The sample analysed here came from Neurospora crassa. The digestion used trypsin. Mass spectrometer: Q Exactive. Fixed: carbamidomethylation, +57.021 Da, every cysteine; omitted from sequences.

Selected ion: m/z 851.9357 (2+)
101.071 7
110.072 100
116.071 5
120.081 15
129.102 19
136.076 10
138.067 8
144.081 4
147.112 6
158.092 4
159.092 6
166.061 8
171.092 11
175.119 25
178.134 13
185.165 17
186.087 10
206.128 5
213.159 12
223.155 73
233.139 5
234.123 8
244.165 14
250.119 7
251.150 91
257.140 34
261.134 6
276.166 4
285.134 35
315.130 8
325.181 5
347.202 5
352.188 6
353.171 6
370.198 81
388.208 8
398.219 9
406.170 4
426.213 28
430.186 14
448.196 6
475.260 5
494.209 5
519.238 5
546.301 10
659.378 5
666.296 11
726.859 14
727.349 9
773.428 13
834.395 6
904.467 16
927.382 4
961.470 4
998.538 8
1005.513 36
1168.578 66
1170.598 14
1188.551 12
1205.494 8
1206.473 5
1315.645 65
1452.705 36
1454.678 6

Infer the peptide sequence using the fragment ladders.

For precursor m/z 851.9357 and charge 2+: neutral mass 1701.857 Da.

y ladder as read from the C-terminus, with water plus a proton (19.018) as the base:
y1 175.119: +156.101 = R
y2 276.166: +101.047 = T
y3 347.202: +71.036 = A
y4 475.260: +128.058 = Q
y5 546.301: +71.041 = A
y6 659.378: +113.077 = L/I
y7 773.428: +114.050 = N
y8 904.467: +131.039 = M
y9 1005.513: +101.046 = T
y10 1168.578: +163.065 = Y
y11 1315.645: +147.067 = F
y12 1452.705: +137.060 = H
How far from the last y ion to MH+? 250.16 = a gap consistent with H + L/I

b ladder, read from the N-terminal end, beginning with a proton (1.007):
b2 251.150: +250.143 = a gap consistent with H + L/I
b3 388.208: +137.058 = H

Sequence with mass gaps: {250.143}HFYTMNLAQATR. L = Leu or Ile.

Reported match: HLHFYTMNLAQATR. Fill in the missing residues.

HL accounts for the 250.143 gap (calc. 250.143).
Its calculated mass is 1701.841 Da, and the precursor gives 1701.857.

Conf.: probable
Interpreted peaks:
101.071  Imm-Q
110.072  Imm-H
120.081  Imm-F
136.076  Imm-Y
158.092  y1-NH3
175.119  y1
223.155  a2
233.139  b2-H2O
251.150  b2
257.140  internal HF-CO
276.166  y2
285.134  internal HF
347.202  y3
370.198  b3-H2O
388.208  b3
398.219  internal LHF
448.196  internal HFY
475.260  y4
546.301  y5
659.378  y6
726.859  y12++
773.428  y7
904.467  y8
1005.513  y9
1168.578  y10
1315.645  y11
1452.705  y12